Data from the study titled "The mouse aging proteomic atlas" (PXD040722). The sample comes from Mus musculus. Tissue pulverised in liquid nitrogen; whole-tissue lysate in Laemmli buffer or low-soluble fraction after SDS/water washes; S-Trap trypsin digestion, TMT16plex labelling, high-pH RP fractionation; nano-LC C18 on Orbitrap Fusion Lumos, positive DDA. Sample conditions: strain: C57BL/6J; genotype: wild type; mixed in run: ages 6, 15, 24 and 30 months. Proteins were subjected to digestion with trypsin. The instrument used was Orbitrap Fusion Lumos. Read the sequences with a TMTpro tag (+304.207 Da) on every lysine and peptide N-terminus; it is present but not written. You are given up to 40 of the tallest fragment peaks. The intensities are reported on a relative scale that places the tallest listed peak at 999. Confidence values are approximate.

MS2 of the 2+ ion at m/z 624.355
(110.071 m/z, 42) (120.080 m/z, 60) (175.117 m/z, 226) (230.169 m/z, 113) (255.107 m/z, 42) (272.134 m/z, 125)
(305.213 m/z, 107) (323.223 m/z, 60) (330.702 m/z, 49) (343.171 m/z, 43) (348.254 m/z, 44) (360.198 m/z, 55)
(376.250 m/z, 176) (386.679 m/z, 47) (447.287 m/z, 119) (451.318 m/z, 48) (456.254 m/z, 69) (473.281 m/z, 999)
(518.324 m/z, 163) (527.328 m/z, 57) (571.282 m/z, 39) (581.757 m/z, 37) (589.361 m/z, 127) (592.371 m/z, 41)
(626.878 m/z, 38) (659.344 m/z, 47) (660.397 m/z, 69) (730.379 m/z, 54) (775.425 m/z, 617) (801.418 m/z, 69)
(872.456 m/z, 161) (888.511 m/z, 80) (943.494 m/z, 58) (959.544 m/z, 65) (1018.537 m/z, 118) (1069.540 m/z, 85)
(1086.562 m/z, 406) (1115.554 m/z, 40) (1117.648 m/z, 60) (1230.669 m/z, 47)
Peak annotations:
  175.117 y1 +R
  360.198 y3 +AN
  473.281 y4 +L
  659.344 y6 +AD
  730.379 y7 +A
  801.418 y8 +A
  872.456 y9 +A
  376.250 b1 +A
  447.287 b2 +A
  518.324 b3 +A
  589.361 b4 +A
  660.397 b5 +A
  775.425 b6 +D
  888.511 b7 +L
  959.544 b8 +A
  272.134 y2-NH3
  343.171 y3-NH3
  456.254 y4-NH3
  571.282 y5-NH3
  348.254 a1
  305.213 whole tag
Possible sequences:
  AAAAADLANR, 99%
Modifications: only the fixed ones
Formula: C46[13C]7H91N15[15N]2O17
Calculated mass: 1246.6954 Da
Share of listed intensity explained: 70%
Species: Mus musculus
Observed mass: 1246.695 Da
Order not shown by the fragments: none